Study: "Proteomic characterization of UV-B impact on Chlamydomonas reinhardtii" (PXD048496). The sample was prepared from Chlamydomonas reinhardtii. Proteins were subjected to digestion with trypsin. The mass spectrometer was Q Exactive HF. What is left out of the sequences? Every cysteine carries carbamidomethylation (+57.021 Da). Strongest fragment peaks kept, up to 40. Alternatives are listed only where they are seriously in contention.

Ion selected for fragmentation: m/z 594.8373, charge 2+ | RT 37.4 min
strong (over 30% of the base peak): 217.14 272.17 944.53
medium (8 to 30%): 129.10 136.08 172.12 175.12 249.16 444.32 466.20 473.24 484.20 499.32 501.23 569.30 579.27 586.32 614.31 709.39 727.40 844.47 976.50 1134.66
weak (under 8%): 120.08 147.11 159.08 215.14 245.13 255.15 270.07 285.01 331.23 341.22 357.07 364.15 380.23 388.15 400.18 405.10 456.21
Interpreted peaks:
- y1, 147.11
- y3, 331.23
- y4, 444.32
- y9, 944.53
- b2, 245.13
- y1-H2O, 129.10
- a2, 217.14
- precursor-NH3^2+, 586.32
- int(NIL), 341.22
- int(TGDN), 388.15
- int(GDNI), 400.18
First choice: MITGDNILIAK (90%)
PTMs: none
Molecular formula: C52H93N13O16S
Theoretical neutral mass: 1187.6584 Da
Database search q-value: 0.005
Precursor neutral mass: 1187.660 Da
Stretches of unproven order: M1-I2, T3-I7, I9-A10